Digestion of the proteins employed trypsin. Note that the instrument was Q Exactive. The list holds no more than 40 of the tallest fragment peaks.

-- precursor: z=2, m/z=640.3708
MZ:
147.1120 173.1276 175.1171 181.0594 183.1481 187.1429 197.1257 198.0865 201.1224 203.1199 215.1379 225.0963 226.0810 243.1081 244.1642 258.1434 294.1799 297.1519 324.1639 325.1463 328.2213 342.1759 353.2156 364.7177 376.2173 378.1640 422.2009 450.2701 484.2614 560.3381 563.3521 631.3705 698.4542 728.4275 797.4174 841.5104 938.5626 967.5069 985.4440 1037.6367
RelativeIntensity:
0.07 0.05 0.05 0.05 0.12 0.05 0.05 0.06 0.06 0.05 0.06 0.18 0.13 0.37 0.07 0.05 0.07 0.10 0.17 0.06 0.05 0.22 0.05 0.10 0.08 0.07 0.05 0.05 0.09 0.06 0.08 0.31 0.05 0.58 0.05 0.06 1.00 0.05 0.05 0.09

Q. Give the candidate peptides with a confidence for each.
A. QNVPLPAAITQK [0.99]

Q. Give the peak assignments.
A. {"y1": 147.1120, "int. IT-CO": 187.1429, "int. VP": 197.1257, "int. IT": 215.1379, "b2-H2O": 225.0963, "b2-NH3": 226.0810, "b2": 243.1081, "y2-NH3": 258.1434, "b3-H2O": 324.1639, "b3-NH3": 325.1463, "b3": 342.1759, "int. LPAA": 353.2156, "y7 2+": 364.7177, "y3": 376.2173, "b4-NH3": 422.2009, "int. PLPAA": 450.2701, "y5": 560.3381, "int. PLPAAI": 563.3521, "y6": 631.3705, "y7": 728.4275, "y8": 841.5104, "y9": 938.5626, "y10": 1037.6367}

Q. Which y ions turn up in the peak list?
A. y1, y3, y5, y6, y7, y8, y9 and y10.

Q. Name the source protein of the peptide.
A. Transcription initiation factor IIE subunit beta (At4g20330, A0A178UVI2), residues 36 to 47.

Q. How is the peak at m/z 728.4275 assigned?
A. m/z 728.4275 is labelled y7, which refers to the last 7 residues (PAAITQK), charge 1+.

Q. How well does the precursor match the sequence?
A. The expected m/z is 640.3721, making the error -2.0 ppm.